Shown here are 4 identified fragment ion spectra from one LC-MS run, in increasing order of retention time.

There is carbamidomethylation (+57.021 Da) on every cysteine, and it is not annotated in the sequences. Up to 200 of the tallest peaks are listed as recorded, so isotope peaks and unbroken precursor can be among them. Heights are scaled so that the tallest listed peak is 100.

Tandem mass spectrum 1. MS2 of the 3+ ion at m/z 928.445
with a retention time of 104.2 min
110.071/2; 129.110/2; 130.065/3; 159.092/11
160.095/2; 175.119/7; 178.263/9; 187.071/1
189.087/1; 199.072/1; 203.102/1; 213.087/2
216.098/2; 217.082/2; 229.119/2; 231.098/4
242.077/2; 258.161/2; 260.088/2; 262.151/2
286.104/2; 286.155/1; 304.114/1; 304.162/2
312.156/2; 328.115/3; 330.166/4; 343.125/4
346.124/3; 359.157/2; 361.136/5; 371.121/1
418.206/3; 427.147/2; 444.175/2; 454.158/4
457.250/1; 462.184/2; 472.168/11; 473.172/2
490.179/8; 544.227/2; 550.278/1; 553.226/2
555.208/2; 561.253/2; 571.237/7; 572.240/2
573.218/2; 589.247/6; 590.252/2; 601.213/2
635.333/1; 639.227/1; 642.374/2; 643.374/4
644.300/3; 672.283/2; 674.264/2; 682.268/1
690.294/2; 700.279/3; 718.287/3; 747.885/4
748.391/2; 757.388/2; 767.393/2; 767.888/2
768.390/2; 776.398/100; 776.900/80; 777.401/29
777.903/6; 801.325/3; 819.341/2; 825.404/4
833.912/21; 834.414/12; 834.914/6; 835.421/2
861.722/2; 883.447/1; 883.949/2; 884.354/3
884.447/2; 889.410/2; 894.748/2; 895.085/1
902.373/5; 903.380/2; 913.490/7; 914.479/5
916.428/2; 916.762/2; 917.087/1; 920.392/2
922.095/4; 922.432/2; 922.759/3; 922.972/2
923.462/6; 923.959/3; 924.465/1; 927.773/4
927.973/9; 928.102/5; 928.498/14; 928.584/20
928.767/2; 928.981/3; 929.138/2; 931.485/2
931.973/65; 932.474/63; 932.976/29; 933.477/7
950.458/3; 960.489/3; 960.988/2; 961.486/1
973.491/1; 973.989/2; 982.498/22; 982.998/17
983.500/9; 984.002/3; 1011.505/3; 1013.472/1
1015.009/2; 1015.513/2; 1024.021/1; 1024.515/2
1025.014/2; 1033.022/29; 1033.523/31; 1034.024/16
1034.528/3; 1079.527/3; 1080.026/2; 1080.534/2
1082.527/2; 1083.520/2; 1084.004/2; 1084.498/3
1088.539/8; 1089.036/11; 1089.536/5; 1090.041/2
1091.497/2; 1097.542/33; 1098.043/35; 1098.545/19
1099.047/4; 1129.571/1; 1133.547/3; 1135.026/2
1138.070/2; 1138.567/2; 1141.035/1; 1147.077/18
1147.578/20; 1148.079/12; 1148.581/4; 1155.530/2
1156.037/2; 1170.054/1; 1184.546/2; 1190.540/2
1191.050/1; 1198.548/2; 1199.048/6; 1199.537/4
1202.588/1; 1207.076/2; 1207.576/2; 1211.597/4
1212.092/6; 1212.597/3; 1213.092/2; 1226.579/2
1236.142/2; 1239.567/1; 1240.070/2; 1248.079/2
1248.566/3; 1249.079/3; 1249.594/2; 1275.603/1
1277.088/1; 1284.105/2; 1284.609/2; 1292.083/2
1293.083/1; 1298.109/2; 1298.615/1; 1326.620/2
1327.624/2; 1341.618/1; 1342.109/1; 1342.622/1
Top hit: GSDTEVETTPVN(deam)GPQAVADRLPENER as its M+1 isotope 90%
Ion assignments: 175.119 -> y1; 187.071 -> internal AD; 189.087 -> internal DT-CO; 199.072 -> internal DT-H2O; 203.102 -> internal TT; 213.087 -> internal TE-H2O; 217.082 -> internal DT; 229.119 -> internal EV; 231.098 -> internal TE; 242.077 -> b3-H2O; 260.088 -> b3; 286.104 -> internal SDT-H2O; 286.155 -> y2-H2O; 304.114 -> internal SDT; 304.162 -> y2; 312.156 -> internal PVN(deam); 328.115 -> internal DTE-H2O; 330.166 -> internal TEV; 343.125 -> b4-H2O; 346.124 -> internal DTE; 361.136 -> b4; 418.206 -> y3; 457.250 -> y7++; 462.184 -> a5; 472.168 -> b5-H2O; 473.172 -> b5-H2O M+1; 490.179 -> b5; 550.278 -> y9++; 561.253 -> a6; 571.237 -> b6-H2O; 572.240 -> b6-H2O M+1; 589.247 -> b6; 590.252 -> b6 M+1; 635.333 -> y11++; 644.300 -> y5; 690.294 -> a7; 700.279 -> b7-H2O; 718.287 -> b7; 747.885 -> y13++; 748.391 -> y13++ M+1; 757.388 -> y6; 767.393 -> y14-H2O++; 767.888 -> y14-NH3++; 768.390 -> y14-NH3++ M+1; 776.398 -> y14++; 776.900 -> y14++ M+1; 777.401 -> y14++ M+2; 777.903 -> y14++ M+3; 801.325 -> b8-H2O; 819.341 -> b8; 825.404 -> y15-NH3++; 833.912 -> y15++; 834.414 -> y15++ M+1; 834.914 -> y15++ M+2; 835.421 -> y15++ M+3; 883.447 -> y16++; 883.949 -> y16++ M+1; 884.447 -> y16++ M+2; 902.373 -> b9-H2O; 903.380 -> b9-H2O M+1; 913.490 -> y7; 920.392 -> b9; 922.972 -> y17-H2O++; 923.462 -> y17-NH3++; 923.959 -> y17-NH3++ M+1; 924.465 -> y17-NH3++ M+2; 931.973 -> y17++; 932.474 -> y17++ M+1; 932.976 -> y17++ M+2; 933.477 -> y17++ M+3; 973.491 -> y18-H2O++; 973.989 -> y18-NH3++; 982.498 -> y18++; 982.998 -> y18++ M+1; 983.500 -> y18++ M+2; 984.002 -> y18++ M+3; 1013.472 -> b20++; 1024.021 -> y19-H2O++; 1024.515 -> y19-NH3++; 1025.014 -> y19-NH3++ M+1; 1033.022 -> y19++; 1033.523 -> y19++ M+1; 1034.024 -> y19++ M+2; 1034.528 -> y19++ M+3; 1082.527 -> y9-NH3; 1088.539 -> y20-H2O++; 1089.036 -> y20-H2O++ M+1; 1089.536 -> y20-H2O++ M+2; 1090.041 -> y20-H2O++ M+3; 1097.542 -> y20++; 1098.043 -> y20++ M+1; 1098.545 -> y20++ M+2; 1099.047 -> y20++ M+3; 1138.070 -> y21-H2O++; 1138.567 -> y21-H2O++ M+1; 1147.077 -> y21++; 1147.578 -> y21++ M+1; 1148.079 -> y21++ M+2; 1148.581 -> y21++ M+3; 1202.588 -> y22-H2O++; 1211.597 -> y22++; 1212.092 -> y22++ M+1; 1212.597 -> y22++ M+2; 1213.092 -> y22++ M+3

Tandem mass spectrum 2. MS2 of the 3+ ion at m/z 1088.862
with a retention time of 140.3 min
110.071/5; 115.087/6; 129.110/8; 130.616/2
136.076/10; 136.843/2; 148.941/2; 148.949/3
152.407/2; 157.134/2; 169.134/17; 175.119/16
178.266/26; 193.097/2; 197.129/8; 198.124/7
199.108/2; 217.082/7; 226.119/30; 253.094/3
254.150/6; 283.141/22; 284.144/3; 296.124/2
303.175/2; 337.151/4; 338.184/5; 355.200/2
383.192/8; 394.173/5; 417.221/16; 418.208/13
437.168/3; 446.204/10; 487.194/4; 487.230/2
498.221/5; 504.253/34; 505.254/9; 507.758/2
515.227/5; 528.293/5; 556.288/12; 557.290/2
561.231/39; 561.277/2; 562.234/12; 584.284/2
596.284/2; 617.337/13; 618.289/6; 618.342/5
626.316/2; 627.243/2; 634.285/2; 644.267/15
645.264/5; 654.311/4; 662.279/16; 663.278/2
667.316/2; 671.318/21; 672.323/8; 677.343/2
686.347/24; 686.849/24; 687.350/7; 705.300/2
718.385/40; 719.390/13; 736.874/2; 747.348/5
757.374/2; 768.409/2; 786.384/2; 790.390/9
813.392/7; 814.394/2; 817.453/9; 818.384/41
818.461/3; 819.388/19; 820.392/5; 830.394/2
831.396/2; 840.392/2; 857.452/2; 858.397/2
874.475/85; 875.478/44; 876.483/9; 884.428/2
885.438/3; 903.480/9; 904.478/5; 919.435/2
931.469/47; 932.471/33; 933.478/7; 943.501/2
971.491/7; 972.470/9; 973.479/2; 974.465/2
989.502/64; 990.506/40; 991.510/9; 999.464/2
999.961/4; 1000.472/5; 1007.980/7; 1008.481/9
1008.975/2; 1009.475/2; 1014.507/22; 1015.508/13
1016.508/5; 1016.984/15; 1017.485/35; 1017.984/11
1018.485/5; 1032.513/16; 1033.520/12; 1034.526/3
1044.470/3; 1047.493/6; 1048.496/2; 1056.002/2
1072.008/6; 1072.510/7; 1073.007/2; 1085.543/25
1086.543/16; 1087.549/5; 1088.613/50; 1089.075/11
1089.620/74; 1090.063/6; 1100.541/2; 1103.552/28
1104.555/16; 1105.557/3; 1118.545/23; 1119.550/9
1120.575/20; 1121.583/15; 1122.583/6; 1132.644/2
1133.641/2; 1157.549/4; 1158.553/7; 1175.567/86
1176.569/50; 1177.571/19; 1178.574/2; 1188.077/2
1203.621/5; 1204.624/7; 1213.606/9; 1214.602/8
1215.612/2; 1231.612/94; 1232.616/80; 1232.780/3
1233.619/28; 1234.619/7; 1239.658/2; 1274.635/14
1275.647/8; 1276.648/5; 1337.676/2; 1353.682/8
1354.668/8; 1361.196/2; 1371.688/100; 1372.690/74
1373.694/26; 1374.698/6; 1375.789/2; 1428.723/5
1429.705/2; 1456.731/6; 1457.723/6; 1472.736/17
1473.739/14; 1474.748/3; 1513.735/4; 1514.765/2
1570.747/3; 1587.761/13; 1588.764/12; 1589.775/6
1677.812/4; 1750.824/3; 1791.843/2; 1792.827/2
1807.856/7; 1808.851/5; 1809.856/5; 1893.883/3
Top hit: LAYAHDFITAQPQGYDTPVGEN(deam)GVTLSGGQR as its M+1 isotope 90%
Ion assignments: 110.071 -> imm(H); 136.076 -> imm(Y); 157.134 -> a2; 169.134 -> internal PV-CO; 175.119 -> y1; 197.129 -> internal PV; 198.124 -> internal QP-CO; 199.108 -> internal TP; 217.082 -> internal DT; 226.119 -> internal QP; 253.094 -> internal HD; 254.150 -> internal PVG; 283.141 -> internal PQG; 284.144 -> internal PQG M+1; 303.175 -> y2; 355.200 -> internal TPVG; 383.192 -> internal PVGE; 417.221 -> y4; 437.168 -> internal GYDT; 446.204 -> internal PQGY; 487.194 -> internal YAHD; 487.230 -> y5-NH3; 498.221 -> internal PVGEN(deam); 504.253 -> y5; 505.254 -> y5 M+1; 507.758 -> b9-H2O++; 528.293 -> a5; 556.288 -> b5; 557.290 -> b5 M+1; 561.231 -> internal PQGYD; 562.234 -> internal PQGYD M+1; 617.337 -> y6; 618.342 -> y6 M+1; 662.279 -> internal PQGYDT; 663.278 -> internal PQGYDT M+1; 671.318 -> b6; 672.323 -> b6 M+1; 677.343 -> y14-H2O++; 686.347 -> y14++; 686.849 -> y14++ M+1; 687.350 -> y14++ M+2; 718.385 -> y7; 719.390 -> y7 M+1; 736.874 -> y15++; 757.374 -> b14++; 790.390 -> a7; 817.453 -> y8; 818.384 -> b7; 818.461 -> y8 M+1; 819.388 -> b7 M+1; 820.392 -> b7 M+2; 830.394 -> b15-NH3++; 857.452 -> y9-NH3; 874.475 -> y9; 875.478 -> y9 M+1; 876.483 -> y9 M+2; 903.480 -> a8; 904.478 -> a8 M+1; 931.469 -> b8; 932.471 -> b8 M+1; 933.478 -> b8 M+2; 971.491 -> y10-H2O; 972.470 -> y10-NH3; 973.479 -> y10-NH3 M+1; 989.502 -> y10; 990.506 -> y10 M+1; 991.510 -> y10 M+2; 1007.980 -> y20-H2O++; 1008.481 -> y20-H2O++ M+1; 1008.975 -> y20-H2O++ M+2; 1009.475 -> y20-H2O++ M+3; 1014.507 -> b9-H2O; 1015.508 -> b9-H2O M+1; 1016.508 -> b9-H2O M+2; 1016.984 -> y20++; 1017.485 -> y20++ M+1; 1017.984 -> y20++ M+2; 1018.485 -> y20++ M+3; 1032.513 -> b9; 1033.520 -> b9 M+1; 1034.526 -> b9 M+2; 1072.008 -> y21-H2O++; 1072.510 -> y21-H2O++ M+1; 1073.007 -> y21-H2O++ M+2; 1085.543 -> b10-H2O; 1086.543 -> b10-H2O M+1; 1087.549 -> b10-H2O M+2; 1100.541 -> y11-H2O; 1103.552 -> b10; 1104.555 -> b10 M+1; 1105.557 -> b10 M+2; 1118.545 -> y11; 1119.550 -> y11 M+1; 1157.549 -> y12-H2O; 1158.553 -> y12-H2O M+1; 1175.567 -> y12; 1176.569 -> y12 M+1; 1177.571 -> y12 M+2; 1178.574 -> y12 M+3; 1203.621 -> a11; 1204.624 -> a11 M+1; 1213.606 -> b11-H2O; 1214.602 -> b11-H2O M+1; 1215.612 -> b11-H2O M+2; 1231.612 -> b11; 1232.616 -> b11 M+1; 1233.619 -> b11 M+2; 1234.619 -> b11 M+3; 1274.635 -> y13; 1275.647 -> y13 M+1; 1276.648 -> y13 M+2; 1353.682 -> y14-H2O; 1371.688 -> y14; 1372.690 -> y14 M+1; 1373.694 -> y14 M+2; 1374.698 -> y14 M+3; 1428.723 -> a13; 1456.731 -> b13; 1457.723 -> b13 M+1; 1472.736 -> y15; 1473.739 -> y15 M+1; 1474.748 -> y15 M+2; 1513.735 -> b14; 1570.747 -> y16-NH3; 1587.761 -> y16; 1588.764 -> y16 M+1; 1589.775 -> y16 M+2; 1750.824 -> y17; 1791.843 -> b16; 1807.856 -> y18; 1808.851 -> y18 M+1; 1809.856 -> y18 M+2

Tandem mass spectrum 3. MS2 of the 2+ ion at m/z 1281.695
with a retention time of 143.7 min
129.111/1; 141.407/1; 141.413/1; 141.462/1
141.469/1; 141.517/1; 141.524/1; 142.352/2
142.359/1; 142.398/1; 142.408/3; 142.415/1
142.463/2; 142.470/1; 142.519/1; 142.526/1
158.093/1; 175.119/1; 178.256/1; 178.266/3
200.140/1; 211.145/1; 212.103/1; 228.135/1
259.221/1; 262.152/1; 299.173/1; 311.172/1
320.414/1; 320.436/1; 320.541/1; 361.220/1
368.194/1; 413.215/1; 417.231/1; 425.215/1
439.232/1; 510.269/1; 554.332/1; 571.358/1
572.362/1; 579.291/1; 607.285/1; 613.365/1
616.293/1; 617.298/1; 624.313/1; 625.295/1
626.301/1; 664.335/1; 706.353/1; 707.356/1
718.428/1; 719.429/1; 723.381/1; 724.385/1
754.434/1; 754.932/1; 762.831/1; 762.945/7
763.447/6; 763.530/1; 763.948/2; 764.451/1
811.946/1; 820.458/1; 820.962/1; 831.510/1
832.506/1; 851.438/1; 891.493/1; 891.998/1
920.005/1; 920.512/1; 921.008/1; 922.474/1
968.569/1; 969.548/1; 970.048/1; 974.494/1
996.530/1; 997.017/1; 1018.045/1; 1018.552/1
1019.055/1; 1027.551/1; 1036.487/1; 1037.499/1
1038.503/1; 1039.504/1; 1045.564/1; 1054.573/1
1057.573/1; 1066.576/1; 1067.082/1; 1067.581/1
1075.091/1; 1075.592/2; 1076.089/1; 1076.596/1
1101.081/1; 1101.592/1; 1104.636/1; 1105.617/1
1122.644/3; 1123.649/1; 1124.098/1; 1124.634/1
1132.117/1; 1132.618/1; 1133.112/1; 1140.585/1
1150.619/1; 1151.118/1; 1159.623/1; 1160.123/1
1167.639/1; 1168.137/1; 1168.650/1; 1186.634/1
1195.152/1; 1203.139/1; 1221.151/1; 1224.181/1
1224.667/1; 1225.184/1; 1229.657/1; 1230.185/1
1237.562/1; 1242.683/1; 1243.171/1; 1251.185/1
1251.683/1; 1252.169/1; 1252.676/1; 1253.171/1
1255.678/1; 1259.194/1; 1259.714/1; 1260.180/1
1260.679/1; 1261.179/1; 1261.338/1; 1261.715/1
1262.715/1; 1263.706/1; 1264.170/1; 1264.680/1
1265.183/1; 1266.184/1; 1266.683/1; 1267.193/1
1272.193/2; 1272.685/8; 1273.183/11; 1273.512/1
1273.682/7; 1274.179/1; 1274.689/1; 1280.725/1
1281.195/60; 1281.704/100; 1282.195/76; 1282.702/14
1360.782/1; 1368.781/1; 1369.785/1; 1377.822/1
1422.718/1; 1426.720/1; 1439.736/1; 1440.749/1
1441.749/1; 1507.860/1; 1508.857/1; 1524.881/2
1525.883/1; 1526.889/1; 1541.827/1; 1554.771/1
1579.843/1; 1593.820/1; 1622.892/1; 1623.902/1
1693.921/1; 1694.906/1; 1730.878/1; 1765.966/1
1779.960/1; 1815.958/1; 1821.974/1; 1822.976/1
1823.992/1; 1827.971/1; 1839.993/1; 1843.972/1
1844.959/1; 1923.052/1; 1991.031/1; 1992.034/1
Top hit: NLANPNVGAADFVRPGHIFPLVSR as its M+1 isotope 99%
Ion assignments: 158.093 -> y1-NH3; 175.119 -> y1; 200.140 -> a2; 211.145 -> internal PL; 212.103 -> internal NP; 228.135 -> b2; 262.152 -> y2; 299.173 -> b3; 311.172 -> internal PNV; 361.220 -> y3; 368.194 -> internal PNVG; 413.215 -> b4; 425.215 -> internal NPNV; 439.232 -> internal PNVGA; 510.269 -> b5; 554.332 -> y5-NH3; 571.358 -> y5; 572.362 -> y5 M+1; 607.285 -> b6-NH3; 624.313 -> b6; 706.353 -> b7-NH3; 707.356 -> b7-NH3 M+1; 718.428 -> y6; 719.429 -> y6 M+1; 723.381 -> b7; 724.385 -> b7 M+1; 754.434 -> y13-NH3++; 754.932 -> y13-NH3++ M+1; 762.945 -> y13++; 763.447 -> y13++ M+1; 763.948 -> y13++ M+2; 764.451 -> y13++ M+3; 811.946 -> y14-NH3++; 820.458 -> y14++; 820.962 -> y14++ M+1; 831.510 -> y7; 851.438 -> b9; 891.493 -> y16++; 891.998 -> y16++ M+1; 920.005 -> y17++; 920.512 -> y17++ M+1; 921.008 -> y17++ M+2; 922.474 -> b10; 968.569 -> y8; 969.548 -> y18++; 970.048 -> y18++ M+1; 1018.045 -> y19-NH3++; 1018.552 -> y19-NH3++ M+1; 1019.055 -> y19-NH3++ M+2; 1037.499 -> b11; 1038.503 -> b11 M+1; 1039.504 -> b11 M+2; 1066.576 -> y20-NH3++; 1067.082 -> y20-NH3++ M+1; 1067.581 -> y20-NH3++ M+2; 1075.091 -> y20++; 1075.592 -> y20++ M+1; 1076.089 -> y20++ M+2; 1076.596 -> y20++ M+3; 1101.081 -> b21++; 1101.592 -> b21++ M+1; 1104.636 -> y10-H2O; 1105.617 -> y10-NH3; 1122.644 -> y10; 1123.649 -> y10 M+1; 1132.117 -> y21++; 1132.618 -> y21++ M+1; 1133.112 -> y21++ M+2; 1150.619 -> b22++; 1151.118 -> b22++ M+1; 1167.639 -> y22++; 1168.137 -> y22++ M+1; 1224.181 -> y23++; 1261.715 -> y11-NH3; 1262.715 -> y11-NH3 M+1; 1272.193 -> parent-H2O++; 1272.685 -> parent-NH3++; 1273.183 -> parent-NH3++ M+1; 1273.682 -> parent-NH3++ M+2; 1274.179 -> parent-NH3++ M+3; 1281.195 -> parent++; 1281.704 -> parent++ M+1; 1282.195 -> parent++ M+2; 1282.702 -> parent++ M+3; 1360.782 -> y12-NH3; 1377.822 -> y12; 1422.718 -> b14-NH3; 1439.736 -> b14; 1440.749 -> b14 M+1; 1441.749 -> b14 M+2; 1507.860 -> y13-NH3; 1508.857 -> y13-NH3 M+1; 1524.881 -> y13; 1525.883 -> y13 M+1; 1526.889 -> y13 M+2; 1593.820 -> b16; 1622.892 -> y14-NH3; 1623.902 -> y14-NH3 M+1; 1693.921 -> y15-NH3; 1730.878 -> b17; 1815.958 -> a18; 1821.974 -> y17-NH3; 1822.976 -> y17-NH3 M+1; 1823.992 -> y17-NH3 M+2; 1843.972 -> b18; 1991.031 -> b19; 1992.034 -> b19 M+1

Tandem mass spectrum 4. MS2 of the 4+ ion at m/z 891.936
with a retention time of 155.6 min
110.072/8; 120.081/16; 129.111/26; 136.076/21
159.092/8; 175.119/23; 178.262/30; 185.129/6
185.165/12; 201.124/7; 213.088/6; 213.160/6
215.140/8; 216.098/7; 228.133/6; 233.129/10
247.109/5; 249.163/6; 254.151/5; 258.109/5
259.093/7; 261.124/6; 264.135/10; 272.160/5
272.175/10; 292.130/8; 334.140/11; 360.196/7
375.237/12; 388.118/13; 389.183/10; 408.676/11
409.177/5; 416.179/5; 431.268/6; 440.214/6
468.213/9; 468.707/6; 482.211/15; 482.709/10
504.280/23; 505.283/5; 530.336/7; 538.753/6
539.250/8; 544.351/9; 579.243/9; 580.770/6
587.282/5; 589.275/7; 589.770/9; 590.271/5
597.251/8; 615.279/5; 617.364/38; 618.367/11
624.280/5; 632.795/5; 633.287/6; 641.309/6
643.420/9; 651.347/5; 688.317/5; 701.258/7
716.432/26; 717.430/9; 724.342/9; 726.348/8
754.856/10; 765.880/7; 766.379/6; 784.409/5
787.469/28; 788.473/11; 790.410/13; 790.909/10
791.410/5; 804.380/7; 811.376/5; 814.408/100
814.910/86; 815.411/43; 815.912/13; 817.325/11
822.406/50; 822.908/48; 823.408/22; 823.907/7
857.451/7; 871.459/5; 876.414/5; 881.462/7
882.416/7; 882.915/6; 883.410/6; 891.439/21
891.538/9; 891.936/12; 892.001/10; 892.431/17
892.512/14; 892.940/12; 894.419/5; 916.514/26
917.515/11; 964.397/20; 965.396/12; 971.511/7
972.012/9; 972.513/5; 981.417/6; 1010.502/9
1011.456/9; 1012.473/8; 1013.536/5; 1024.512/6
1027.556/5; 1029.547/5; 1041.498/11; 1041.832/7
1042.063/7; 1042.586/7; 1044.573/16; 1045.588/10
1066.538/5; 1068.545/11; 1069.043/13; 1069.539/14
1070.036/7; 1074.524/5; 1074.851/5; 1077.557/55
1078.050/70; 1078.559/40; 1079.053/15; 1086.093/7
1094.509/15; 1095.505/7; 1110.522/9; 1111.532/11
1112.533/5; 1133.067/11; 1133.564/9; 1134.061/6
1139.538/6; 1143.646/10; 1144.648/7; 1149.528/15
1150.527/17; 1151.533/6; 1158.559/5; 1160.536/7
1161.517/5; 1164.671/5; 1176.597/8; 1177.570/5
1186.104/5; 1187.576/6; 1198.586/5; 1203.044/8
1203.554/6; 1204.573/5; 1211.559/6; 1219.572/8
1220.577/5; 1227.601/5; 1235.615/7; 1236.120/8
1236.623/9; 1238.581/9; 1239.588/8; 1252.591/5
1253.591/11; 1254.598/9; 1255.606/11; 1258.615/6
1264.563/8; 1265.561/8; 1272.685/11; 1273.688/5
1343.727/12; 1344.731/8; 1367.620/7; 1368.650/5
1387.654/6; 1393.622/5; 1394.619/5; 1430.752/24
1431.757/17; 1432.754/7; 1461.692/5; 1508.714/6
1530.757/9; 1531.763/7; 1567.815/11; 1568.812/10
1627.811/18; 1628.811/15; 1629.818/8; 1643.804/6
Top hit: QYYQHNFLTSQPDLNFHSAEVQEAVLETVR as its M+1 isotope 98%
Ion assignments: 110.072 -> imm(H); 120.081 -> imm(F); 136.076 -> imm(Y); 175.119 -> y1; 185.165 -> internal VL-CO; 201.124 -> internal TV; 213.088 -> internal PD; 213.160 -> internal VL; 215.140 -> internal LT; 216.098 -> internal SQ; 258.109 -> internal QE; 264.135 -> a2; 292.130 -> b2; 375.237 -> y3; 408.676 -> b6-H2O++; 409.177 -> b6-H2O++ M+1; 440.214 -> internal PDLN; 482.211 -> b7-H2O++; 482.709 -> b7-H2O++ M+1; 504.280 -> y4; 505.283 -> y4 M+1; 538.753 -> b8-H2O++; 539.250 -> b8-NH3++; 587.282 -> internal PDLNF; 589.275 -> b9-H2O++; 589.770 -> b9-NH3++; 590.271 -> b9-NH3++ M+1; 617.364 -> y5; 618.367 -> y5 M+1; 632.795 -> b10-H2O++; 633.287 -> b10-NH3++; 716.432 -> y6; 717.430 -> y6 M+1; 724.342 -> internal PDLNFH; 784.409 -> y14++; 787.469 -> y7; 788.473 -> y7 M+1; 817.325 -> b6-NH3; 916.514 -> y8; 917.515 -> y8 M+1; 964.397 -> b7-NH3; 965.396 -> b7-NH3 M+1; 971.511 -> y17++; 972.012 -> y17++ M+1; 972.513 -> y17++ M+2; 981.417 -> b7; 1044.573 -> y9; 1068.545 -> y19-H2O++; 1069.043 -> y19-H2O++ M+1; 1069.539 -> y19-H2O++ M+2; 1070.036 -> y19-H2O++ M+3; 1077.557 -> y19++; 1078.050 -> y19++ M+1; 1078.559 -> y19++ M+2; 1079.053 -> y19++ M+3; 1094.509 -> b8; 1095.505 -> b8 M+1; 1133.067 -> y20-NH3++; 1133.564 -> y20-NH3++ M+1; 1134.061 -> y20-NH3++ M+2; 1143.646 -> y10; 1144.648 -> y10 M+1; 1235.615 -> y22++; 1236.120 -> y22++ M+1; 1236.623 -> y22++ M+2; 1272.685 -> y11; 1273.688 -> y11 M+1; 1343.727 -> y12; 1344.731 -> y12 M+1; 1393.622 -> b11-NH3; 1394.619 -> b11-NH3 M+1; 1430.752 -> y13; 1431.757 -> y13 M+1; 1432.754 -> y13 M+2; 1567.815 -> y14; 1568.812 -> y14 M+1; 1627.811 -> y28-H2O++

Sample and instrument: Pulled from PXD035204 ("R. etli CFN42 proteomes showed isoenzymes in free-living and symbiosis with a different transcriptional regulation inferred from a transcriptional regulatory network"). Sample: Rhizobium etli CFN 42. Peptides were produced with trypsin as the protease. The instrument was LTQ, and the fragmentation method was HCD.